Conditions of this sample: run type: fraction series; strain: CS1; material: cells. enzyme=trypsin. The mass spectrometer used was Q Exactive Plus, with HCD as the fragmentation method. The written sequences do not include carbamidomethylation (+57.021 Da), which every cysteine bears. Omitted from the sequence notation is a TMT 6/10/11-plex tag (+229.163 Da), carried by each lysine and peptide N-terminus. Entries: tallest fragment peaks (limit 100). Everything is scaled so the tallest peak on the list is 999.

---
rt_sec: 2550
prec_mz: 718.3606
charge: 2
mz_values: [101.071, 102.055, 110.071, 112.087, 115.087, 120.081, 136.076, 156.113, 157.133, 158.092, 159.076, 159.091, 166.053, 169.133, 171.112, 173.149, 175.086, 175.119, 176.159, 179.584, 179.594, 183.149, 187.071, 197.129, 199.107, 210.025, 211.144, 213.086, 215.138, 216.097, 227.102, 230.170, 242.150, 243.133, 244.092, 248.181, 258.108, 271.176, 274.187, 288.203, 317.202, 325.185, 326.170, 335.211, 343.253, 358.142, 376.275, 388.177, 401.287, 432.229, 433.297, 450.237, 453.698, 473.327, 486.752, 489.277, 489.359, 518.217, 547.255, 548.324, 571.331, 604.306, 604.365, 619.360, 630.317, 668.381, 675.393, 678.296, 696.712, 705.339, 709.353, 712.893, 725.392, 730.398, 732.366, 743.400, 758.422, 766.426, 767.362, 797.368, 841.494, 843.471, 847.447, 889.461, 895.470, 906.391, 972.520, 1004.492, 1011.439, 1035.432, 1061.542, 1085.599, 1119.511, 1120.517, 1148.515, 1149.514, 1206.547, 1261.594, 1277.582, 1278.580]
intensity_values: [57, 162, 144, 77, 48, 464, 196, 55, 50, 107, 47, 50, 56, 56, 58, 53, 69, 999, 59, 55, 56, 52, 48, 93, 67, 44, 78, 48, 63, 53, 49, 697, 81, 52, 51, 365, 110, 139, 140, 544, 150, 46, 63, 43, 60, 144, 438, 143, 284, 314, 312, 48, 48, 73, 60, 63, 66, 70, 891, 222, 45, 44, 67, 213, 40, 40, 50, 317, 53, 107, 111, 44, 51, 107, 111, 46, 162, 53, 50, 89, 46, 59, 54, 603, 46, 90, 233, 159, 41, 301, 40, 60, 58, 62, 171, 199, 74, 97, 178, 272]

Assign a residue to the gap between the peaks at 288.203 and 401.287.
The spacing of 113.084 matches leucine or isoleucine (L/I), whose residue mass is 113.084.

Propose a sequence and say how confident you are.
SDDMPMELLR [0.99]

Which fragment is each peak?
ion	m/z
y1	175.119
y2	288.203
y3	401.287
y6	758.422
y7	889.461
y8	1004.492
y9	1119.511
b1	317.202
b2	432.229
b3	547.255
b4	678.296
b6	906.391
b7	1035.432
b8	1148.515
b9	1261.594
y1-17	158.092
y2-17	271.176
a8	1120.517
p-18^2	709.353
int. PME	358.142
imm E	102.055
imm R-17	112.087
cleaved tag	230.170
b8 isotope	1149.514